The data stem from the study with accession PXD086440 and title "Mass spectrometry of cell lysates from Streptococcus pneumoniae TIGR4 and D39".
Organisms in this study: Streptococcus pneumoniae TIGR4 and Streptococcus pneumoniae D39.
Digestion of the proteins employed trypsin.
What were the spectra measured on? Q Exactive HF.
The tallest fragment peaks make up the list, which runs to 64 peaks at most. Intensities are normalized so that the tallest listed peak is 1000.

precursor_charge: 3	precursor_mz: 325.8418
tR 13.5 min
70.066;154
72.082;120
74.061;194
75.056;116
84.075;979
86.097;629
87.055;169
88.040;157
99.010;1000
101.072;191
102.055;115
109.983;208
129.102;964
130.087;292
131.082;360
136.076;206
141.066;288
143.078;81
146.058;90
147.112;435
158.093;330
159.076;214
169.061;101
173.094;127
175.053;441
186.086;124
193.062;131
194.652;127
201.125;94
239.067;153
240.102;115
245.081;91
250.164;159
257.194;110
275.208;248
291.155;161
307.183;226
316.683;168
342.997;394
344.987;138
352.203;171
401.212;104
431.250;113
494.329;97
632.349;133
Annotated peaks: 147.112 y1 +K, 74.061 y1^2+, 275.208 y2 +K, 194.652 y3^2+ +I, 632.349 y5 +DE, 316.683 y5^2+, 352.203 y6^2+ +A, 186.086 b2 +NA, 129.102 y1-H2O, 130.087 y1-NH3, 257.194 y2-H2O, 250.164 y4-H2O^2+, 169.061 b2-NH3, 87.055 a1, 158.093 a2, 86.097 immonium L/I, 88.040 immonium D, 102.055 immonium E
Suggested sequence: NASADEIKK - confident, 99%
Modified residues: none
Monoisotopic mass: 974.5033 Da
Precursor mass error: +0.3 ppm
Share of listed intensity explained: 42%
Cleavages seen: 6 of 8
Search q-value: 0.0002
Source protein: Chaperone protein DnaJ (dnaJ, P95830)
Location: 15-23
Protein's organism: Streptococcus pneumoniae
Residues whose order the peaks leave open: N1-A2, D5-E6